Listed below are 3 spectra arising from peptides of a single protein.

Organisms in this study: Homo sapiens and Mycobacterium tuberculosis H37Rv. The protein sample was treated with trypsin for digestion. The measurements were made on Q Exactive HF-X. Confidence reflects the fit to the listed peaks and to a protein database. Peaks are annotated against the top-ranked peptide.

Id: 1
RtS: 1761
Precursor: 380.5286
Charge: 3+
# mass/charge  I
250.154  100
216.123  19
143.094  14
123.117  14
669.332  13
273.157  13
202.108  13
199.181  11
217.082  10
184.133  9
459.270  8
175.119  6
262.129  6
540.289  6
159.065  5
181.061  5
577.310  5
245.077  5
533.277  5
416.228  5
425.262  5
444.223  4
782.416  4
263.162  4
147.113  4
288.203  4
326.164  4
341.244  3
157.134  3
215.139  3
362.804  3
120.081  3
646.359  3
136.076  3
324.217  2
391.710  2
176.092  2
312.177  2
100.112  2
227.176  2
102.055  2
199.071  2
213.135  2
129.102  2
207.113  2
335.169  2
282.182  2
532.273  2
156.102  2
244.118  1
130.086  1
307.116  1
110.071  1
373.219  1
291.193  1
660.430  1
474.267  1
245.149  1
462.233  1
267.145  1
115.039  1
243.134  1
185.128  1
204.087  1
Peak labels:
- 175.12: y1 +R
- 312.18: y2 +H
- 425.26: y3 +L
- 213.14: y3^2
- 540.29: y4 +D
- 669.33: y5 +E
- 335.17: y5^2
- 782.42: y6 +I
- 391.71: y6^2
- 245.08: b2 +DE
- 326.16: y5-H2O^2
- 217.08: a2
- 102.06: Imm-E
- 110.07: Imm-H
Ranking:
1. DEIIEDLHR [0.99]

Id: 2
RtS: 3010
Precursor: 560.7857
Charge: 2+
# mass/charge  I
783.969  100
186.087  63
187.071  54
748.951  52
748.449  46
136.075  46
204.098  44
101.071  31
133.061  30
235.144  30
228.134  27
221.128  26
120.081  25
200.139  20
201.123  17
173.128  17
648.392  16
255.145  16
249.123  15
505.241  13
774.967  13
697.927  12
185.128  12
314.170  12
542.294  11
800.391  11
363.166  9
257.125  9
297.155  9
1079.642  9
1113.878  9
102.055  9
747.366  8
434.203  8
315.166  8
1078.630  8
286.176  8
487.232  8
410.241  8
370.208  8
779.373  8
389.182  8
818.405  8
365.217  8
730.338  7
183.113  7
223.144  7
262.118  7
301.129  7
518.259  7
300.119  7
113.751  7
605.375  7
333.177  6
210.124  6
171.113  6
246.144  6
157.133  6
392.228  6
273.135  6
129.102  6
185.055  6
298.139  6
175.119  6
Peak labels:
- 204.10: y2 +QG
- 249.12: b2 +TF
- 363.17: b3 +N
- 434.20: b4 +A
- 505.24: b5 +A
- 747.37: b7 +LE
- 818.41: b8 +A
- 186.09: y2-H2O
- 187.07: y2-NH3
- 487.23: b5-H2O
- 730.34: b7-NH3
- 800.39: b8-H2O
- 221.13: a2
- 257.13: int NAA
- 314.17: int ALE
- 370.21: int NAAL
- 101.07: Imm-Q
- 102.06: Imm-E
- 120.08: Imm-F
Ranking:
1. TFNAALEAVQG [0.99]

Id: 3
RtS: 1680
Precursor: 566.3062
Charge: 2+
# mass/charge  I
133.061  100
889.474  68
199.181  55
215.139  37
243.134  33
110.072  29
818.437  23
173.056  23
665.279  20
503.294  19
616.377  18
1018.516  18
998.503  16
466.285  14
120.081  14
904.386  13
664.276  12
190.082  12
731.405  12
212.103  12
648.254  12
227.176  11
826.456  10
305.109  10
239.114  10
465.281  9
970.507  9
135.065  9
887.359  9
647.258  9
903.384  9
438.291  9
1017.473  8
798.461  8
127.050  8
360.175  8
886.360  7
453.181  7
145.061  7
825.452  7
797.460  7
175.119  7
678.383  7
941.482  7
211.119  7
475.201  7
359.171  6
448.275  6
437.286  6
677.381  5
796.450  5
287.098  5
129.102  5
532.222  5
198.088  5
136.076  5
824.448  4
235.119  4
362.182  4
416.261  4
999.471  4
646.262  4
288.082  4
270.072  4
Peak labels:
- 175.12: y1 +R
- 416.26: y4 +VAA
- 503.29: y5 +S
- 616.38: y6 +I
- 731.41: y7 +D
- 818.44: y8 +S
- 889.47: y9 +A
- 1018.52: y10 +E
- 243.13: b2 +IE
- 215.14: a2
Ranking:
1. IEASDISVAAR [0.99]

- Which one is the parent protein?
  Isocitrate dehydrogenase [NADP] 2 (icd-2, O53611, Mycobacterium tuberculosis).

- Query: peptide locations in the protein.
  IEASDISVAAR (39-49), DEIIEDLHR (315-323), TFNAALEAVQG (735-745).

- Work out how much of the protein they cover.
  Covered: 31 of 745 residues = 4%.